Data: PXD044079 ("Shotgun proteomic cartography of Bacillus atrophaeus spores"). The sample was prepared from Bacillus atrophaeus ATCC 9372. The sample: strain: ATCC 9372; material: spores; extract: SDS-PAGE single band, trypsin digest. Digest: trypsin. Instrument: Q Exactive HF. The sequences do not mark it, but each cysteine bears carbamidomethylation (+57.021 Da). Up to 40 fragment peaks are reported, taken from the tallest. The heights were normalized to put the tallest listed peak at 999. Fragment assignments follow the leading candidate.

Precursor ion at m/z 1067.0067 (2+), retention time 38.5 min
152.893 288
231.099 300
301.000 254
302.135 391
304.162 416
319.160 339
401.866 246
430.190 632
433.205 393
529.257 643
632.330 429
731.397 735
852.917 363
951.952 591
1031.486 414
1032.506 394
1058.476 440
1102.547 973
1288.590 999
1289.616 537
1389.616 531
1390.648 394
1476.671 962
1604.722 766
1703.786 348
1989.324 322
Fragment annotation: {"y2 +ER": 304.162, "y3 +E": 433.205, "y5 +AK": 632.330, "y6 +V": 731.397, "y9 +GQD": 1031.486, "y10 +A": 1102.547, "y12 +GE": 1288.590, "y14 +ST": 1476.671, "y15 +Q": 1604.722, "y16 +V": 1703.786, "y18^2 +AQ": 951.952, "b2 +TE": 231.099, "b3 +A": 302.135, "b4 +Q": 430.190, "b5 +V": 529.257, "prec-NH3^2": 1058.476}
Candidates:
  TEAQVQSTGEAGQDVAKEER, 99%
Elemental formula: C85H141N27O37
Calculated monoisotopic mass: 2131.9982 Da
Matched intensity: 72%
Cleavages seen: 12 of 19
Stretches of unproven order: T1-E2, S7-T8, G9-E10, G12-D14, A16-K17, E19-R20